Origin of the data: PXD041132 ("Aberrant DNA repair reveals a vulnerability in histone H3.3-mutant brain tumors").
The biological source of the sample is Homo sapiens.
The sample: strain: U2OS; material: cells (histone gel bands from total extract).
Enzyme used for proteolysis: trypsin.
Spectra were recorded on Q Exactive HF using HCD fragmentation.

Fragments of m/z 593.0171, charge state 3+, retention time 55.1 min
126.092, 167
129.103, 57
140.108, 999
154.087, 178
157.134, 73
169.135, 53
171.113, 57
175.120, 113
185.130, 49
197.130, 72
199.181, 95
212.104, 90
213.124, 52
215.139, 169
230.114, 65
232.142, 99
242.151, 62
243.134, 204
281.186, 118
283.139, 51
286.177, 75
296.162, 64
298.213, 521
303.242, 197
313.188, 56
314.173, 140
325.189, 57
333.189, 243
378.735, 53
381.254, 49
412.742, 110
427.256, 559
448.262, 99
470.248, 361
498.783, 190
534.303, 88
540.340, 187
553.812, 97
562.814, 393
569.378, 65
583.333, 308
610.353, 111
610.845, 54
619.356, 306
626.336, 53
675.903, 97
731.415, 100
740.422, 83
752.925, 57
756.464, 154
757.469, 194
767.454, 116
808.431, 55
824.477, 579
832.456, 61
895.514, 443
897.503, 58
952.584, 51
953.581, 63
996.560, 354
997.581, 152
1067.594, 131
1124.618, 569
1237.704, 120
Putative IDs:
1. LK[+56.0262]ELIGATAGK[+56.0262]LHTGR (good, 90%)
Mods: propionylation on K2 and propionylation on K11
Chemical formula: C79H137N23O23
Explained intensity: 70%
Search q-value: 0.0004
Organism: Homo sapiens
Interpreted peaks: 824.477 [y7], 1124.618 [y11], 427.256 [b3], 298.213 [b2], 895.514 [y8], 562.814 [y11²⁺], 470.248 [y4], 996.560 [y9], 583.333 [y5], 619.356 [y12²⁺], 333.189 [y3], 243.134 [int. EL], 498.783 [y9²⁺], 540.340 [b4], 215.139 [int. EL-CO], 314.173 [int. K[+56.0262]E], 1067.594 [y10], 1237.704 [y12], 281.186 [b2-NH3], 767.454 [y6], 175.120 [y1], 610.353 [y12-H2O²⁺], 412.742 [y7²⁺], 731.415 [y14-H2O²⁺], 448.262 [y8²⁺], 232.142 [y2], 675.903 [y13²⁺], 553.812 [y11-H2O²⁺], 212.104 [int. GAT-H2O], 534.303 [y10²⁺], 740.422 [y14²⁺], 286.177 [int. K[+56.0262]E-CO], 230.114 [int. GAT], 296.162 [int. K[+56.0262]E-H2O], 242.151 [int. GK[+56.0262]], 171.113 [int. IG], 313.188 [int. AGK[+56.0262]], 610.845 [y12-NH3²⁺]